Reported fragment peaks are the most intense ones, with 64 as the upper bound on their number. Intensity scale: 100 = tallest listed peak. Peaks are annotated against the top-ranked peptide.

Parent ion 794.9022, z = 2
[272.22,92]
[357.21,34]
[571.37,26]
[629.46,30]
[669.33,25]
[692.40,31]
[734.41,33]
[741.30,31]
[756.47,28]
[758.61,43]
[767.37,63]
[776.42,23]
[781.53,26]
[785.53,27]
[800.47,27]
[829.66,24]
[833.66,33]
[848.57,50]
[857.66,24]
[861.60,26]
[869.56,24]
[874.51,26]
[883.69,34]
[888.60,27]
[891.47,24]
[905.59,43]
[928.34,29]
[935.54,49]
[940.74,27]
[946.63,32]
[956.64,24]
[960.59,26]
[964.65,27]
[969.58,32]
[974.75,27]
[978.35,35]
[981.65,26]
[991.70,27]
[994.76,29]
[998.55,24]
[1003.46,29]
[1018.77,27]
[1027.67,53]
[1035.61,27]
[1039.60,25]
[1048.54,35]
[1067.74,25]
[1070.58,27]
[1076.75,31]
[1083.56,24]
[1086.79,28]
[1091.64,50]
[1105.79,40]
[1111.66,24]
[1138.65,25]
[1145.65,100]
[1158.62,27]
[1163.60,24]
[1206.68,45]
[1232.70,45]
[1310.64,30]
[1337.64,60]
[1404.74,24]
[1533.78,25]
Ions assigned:
- y2+, 272.22
- b3+, 357.21
- y6+, 734.41
- b7+, 741.30
- y7+, 848.57
- y8+, 935.54
- y9+, 1048.54
- b10-H2O+, 1083.56
- y10+, 1145.65
- y11+, 1232.70
- y12+, 1404.74
Best match: ALD(cam)SPLSNFVTDPR
Probability: 0.65
Lower-ranked matches: (cam)-ALDSPLSNFVTDPR - 0.25
Localization is not certain.
Observed mass: 1587.790 Da

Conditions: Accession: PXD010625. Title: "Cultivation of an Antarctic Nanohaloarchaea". Recorded for this sample: run type: fraction series; organism: Candidatus Nanohaloarchaeum antarcticus with Halorubrum lacusprofundi (enrichment co-culture); material: cells (whole cell protein extract); extract: SDS-PAGE gel slice, in-gel trypsin digest; fraction: gel slice below 52 kDa. enzyme=trypsin. Instrument: Orbitrap Fusion Lumos. Fragment tolerance: 0.5 m/z.